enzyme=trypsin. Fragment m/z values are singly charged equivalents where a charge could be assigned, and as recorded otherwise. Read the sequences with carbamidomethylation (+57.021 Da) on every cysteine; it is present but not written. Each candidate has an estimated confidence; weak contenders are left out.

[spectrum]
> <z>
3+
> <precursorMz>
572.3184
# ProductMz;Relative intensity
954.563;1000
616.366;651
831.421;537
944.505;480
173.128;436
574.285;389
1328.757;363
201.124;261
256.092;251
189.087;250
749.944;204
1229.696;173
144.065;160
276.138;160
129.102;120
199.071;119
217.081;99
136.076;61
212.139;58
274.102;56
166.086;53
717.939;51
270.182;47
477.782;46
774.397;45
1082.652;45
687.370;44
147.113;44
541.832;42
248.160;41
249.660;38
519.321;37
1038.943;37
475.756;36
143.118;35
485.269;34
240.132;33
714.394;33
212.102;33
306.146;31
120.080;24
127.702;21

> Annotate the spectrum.
147.11 = y1+, 248.16 = y2+, 519.32 = y5+, 616.37 = y6+, 954.56 = y10+, 477.78 = y10++, 1082.65 = y11+, 541.83 = y11++, 1229.70 = y12+, 1328.76 = y13+, 749.94 = y15++, 217.08 = b2+, 274.10 = b3+, 129.10 = y1-H2O+, 717.94 = y15-CH4SO++, 199.07 = b2-H2O+, 256.09 = b3-H2O+, 189.09 = a2+, 173.13 = internal LS-CO, 201.12 = internal LS, 270.18 = internal GLV, 276.14 = internal M(ox)K

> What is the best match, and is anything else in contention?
{"DTGLVM(ox)KPGALPLSATK": "99%"}

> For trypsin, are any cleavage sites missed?
Missed cleavages: none.

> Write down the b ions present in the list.
b2 and b3.